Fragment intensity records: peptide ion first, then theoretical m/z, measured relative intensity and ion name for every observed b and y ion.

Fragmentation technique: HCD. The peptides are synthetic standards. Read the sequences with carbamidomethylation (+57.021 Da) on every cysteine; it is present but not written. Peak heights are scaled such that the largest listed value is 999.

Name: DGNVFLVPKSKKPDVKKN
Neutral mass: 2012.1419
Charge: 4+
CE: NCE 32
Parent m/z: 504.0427
1. 133.061=177 y1
2. 173.056=202 b2
3. 244.663=46 y4(2+)
4. 261.156=352 y2
5. 287.099=247 b3
6. 350.703=168 y6(2+)
7. 386.167=44 b4
8. 389.251=33 y3
9. 414.751=30 y7(2+)
10. 423.594=511 y11(3+)
11. 456.617=221 y12(3+)
12. 488.319=72 y4
13. 494.312=228 y13(3+)
14. 522.314=80 y9(2+)
15. 543.335=482 y14(3+)
16. 576.357=160 y15(3+)
17. 586.362=77 y10(2+)
18. 593.335=20 b11(2+)
19. 603.346=62 y5
20. 614.372=30 y16(3+)
21. 627.703=44 b17(3+)
22. 633.379=42 y17(3+)
23. 634.888=999 y11(2+)
24. 684.422=236 y12(2+)
25. 700.399=190 y6
26. 740.964=178 y13(2+)
27. 814.498=149 y14(2+)
28. 828.494=20 y7
29. 1043.621=22 y9
30. 1268.769=18 y11
$$$$

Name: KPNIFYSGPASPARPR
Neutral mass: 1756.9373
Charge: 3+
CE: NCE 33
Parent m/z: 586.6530
1. 175.119=25 y1
2. 226.155=76 b2
3. 272.172=42 y2
4. 298.685=47 y5(2+)
5. 340.198=20 b3
6. 342.201=24 y6(2+)
7. 426.246=44 y8(2+)
8. 453.282=24 b4
9. 454.237=12 b8(2+)
10. 454.757=86 y9(2+)
11. 498.273=145 y10(2+)
12. 502.764=6 b9(2+)
13. 538.282=25 b10(2+)
14. 579.804=308 y11(2+)
15. 596.363=78 y5
16. 600.350=31 b5
17. 653.339=600 y12(2+)
18. 683.395=38 y6
19. 709.881=273 y13(2+)
20. 743.894=11 b14(2+)
21. 754.432=22 y7
22. 763.414=20 b6
23. 766.902=436 y14(2+)
24. 792.420=15 b15(2+)
25. 815.428=999 y15(2+)
26. 850.446=13 b7
27. 851.485=19 y8
28. 907.467=65 b8
29. 995.538=18 y10
30. 1075.557=9 b10
31. 1158.601=16 y11
32. 1162.589=6 b11
$$$$

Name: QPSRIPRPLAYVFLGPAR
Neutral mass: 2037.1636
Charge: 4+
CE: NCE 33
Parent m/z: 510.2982
1. 172.108=55 y3(2+)
2. 175.119=168 y1
3. 200.619=46 y4(2+)
4. 226.119=48 b2
5. 246.156=41 y2
6. 257.161=33 y5(2+)
7. 343.209=210 y3
8. 380.229=50 y7(2+)
9. 400.230=999 y4
10. 513.314=527 y5
11. 558.835=126 b10(2+)
12. 637.376=105 y17(3+)
13. 640.367=449 b11(2+)
14. 660.383=333 y6
15. 689.901=500 b12(2+)
16. 728.925=31 y13(2+)
17. 759.451=42 y7
18. 763.436=347 b13(2+)
19. 785.467=22 y14(2+)
$$$$

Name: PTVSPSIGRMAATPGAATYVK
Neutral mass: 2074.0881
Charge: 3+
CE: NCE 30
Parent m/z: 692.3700
1. 147.113=162 y1
2. 199.108=455 b2
3. 246.181=139 y2
4. 298.176=124 b3
5. 385.208=189 b4
6. 403.724=110 y8(2+)
7. 409.245=104 y3
8. 482.261=16 b5
9. 510.292=72 y4
10. 581.329=47 y5
11. 584.811=14 b12(2+)
12. 635.335=78 b13(2+)
13. 697.366=49 y14(2+)
14. 709.388=47 y7
15. 712.372=34 b15(2+)
16. 747.890=16 b16(2+)
17. 753.909=16 y15(2+)
18. 783.409=56 b17(2+)
19. 797.424=60 y16(2+)
20. 806.441=265 y8
21. 833.933=16 b18(2+)
22. 845.951=999 y17(2+)
23. 889.467=919 y18(2+)
24. 907.488=64 y9
25. 939.001=830 y19(2+)
26. 989.525=531 y20(2+)
27. 1180.603=11 y12
28. 1269.662=56 b13
$$$$

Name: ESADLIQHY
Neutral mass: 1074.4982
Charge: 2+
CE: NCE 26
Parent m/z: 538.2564
1. 182.081=32 y1
2. 217.082=115 b2
3. 288.119=16 b3
4. 319.140=518 y2
5. 337.187=44 y5(2+)
6. 394.701=17 y6(2+)
7. 403.146=49 b4
8. 447.199=487 y3
9. 447.719=7 b8(2+)
10. 473.735=26 y8(2+)
11. 516.230=48 b5
12. 560.283=999 y4
13. 629.314=13 b6
14. 673.367=456 y5
15. 757.373=7 b7
16. 788.394=461 y6
17. 859.431=357 y7
18. 894.432=8 b8
19. 946.463=96 y8
$$$$

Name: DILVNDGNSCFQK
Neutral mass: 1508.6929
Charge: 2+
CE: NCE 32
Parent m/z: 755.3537
1. 147.113=58 y1
2. 229.118=999 b2
3. 275.171=59 y2
4. 342.202=599 b3
5. 422.240=110 y3
6. 441.271=45 b4
7. 535.222=13 y9(2+)
8. 582.270=113 y4
9. 584.756=16 y10(2+)
10. 669.302=137 y5
11. 783.345=52 y6
12. 840.367=331 y7
13. 955.394=266 y8
14. 1069.437=824 y9
15. 1168.505=339 y10
16. 1281.589=98 y11
$$$$

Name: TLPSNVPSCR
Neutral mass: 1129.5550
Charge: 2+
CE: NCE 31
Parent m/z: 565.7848
1. 175.119=67 y1
2. 215.139=132 b2
3. 312.192=10 b3
4. 422.182=22 y3
5. 458.719=999 y8(2+)
6. 519.234=599 y4
7. 618.303=95 y5
8. 732.346=156 y6
9. 819.378=179 y7
10. 916.431=449 y8
$$$$